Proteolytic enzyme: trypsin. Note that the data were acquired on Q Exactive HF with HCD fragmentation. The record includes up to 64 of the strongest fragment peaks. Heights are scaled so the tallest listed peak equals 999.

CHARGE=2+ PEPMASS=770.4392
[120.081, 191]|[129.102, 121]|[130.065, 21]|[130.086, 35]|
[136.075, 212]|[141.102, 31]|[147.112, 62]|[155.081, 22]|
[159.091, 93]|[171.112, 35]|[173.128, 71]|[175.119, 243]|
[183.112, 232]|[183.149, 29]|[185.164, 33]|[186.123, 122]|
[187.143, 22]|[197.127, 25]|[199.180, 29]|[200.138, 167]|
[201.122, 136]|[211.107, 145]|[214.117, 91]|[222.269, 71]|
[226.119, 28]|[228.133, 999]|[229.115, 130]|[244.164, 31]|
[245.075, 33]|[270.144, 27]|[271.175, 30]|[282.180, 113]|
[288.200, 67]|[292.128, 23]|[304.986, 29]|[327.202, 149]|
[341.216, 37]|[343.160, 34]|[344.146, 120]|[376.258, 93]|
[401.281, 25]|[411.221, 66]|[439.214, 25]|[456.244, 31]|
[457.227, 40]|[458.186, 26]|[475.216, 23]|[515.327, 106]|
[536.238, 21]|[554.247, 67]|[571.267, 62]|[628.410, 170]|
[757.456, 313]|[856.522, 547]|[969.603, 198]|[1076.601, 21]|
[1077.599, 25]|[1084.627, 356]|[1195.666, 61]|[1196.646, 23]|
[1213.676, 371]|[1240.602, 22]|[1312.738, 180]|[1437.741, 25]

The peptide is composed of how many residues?
13 residues long.

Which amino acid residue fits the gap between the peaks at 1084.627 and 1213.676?
The spacing comes out at 129.049. That corresponds to glutamate (E), residue mass 129.043.

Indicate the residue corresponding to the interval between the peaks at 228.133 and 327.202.
Gap: 99.069 | Match: valine (V) | Residue mass: 99.068

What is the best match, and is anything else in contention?
LNVEDIVEINILR (almost certain, 99%)

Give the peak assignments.
m/z 175.119: y1
m/z 186.123: int NV-CO
m/z 200.138: a2
m/z 201.122: int VE-CO
m/z 211.107: b2-NH3
m/z 214.117: int NV
m/z 228.133: b2
m/z 229.115: int VE
m/z 245.075: int ED
m/z 271.175: y2-NH3
m/z 288.200: y2
m/z 327.202: b3
m/z 341.216: int INI
m/z 343.160: int NVE
m/z 344.146: int VED
m/z 401.281: y3
m/z 439.214: b4-NH3
m/z 456.244: b4
m/z 457.227: int VEDI
m/z 458.186: int NVED
m/z 515.327: y4
m/z 554.247: b5-NH3
m/z 571.267: b5
m/z 628.410: y5
m/z 757.456: y6
m/z 856.522: y7
m/z 969.603: y8
m/z 1084.627: y9
m/z 1195.666: y10-H2O
m/z 1196.646: y10-NH3
m/z 1213.676: y10
m/z 1312.738: y11

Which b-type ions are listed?
b2, b3, b4 and b5.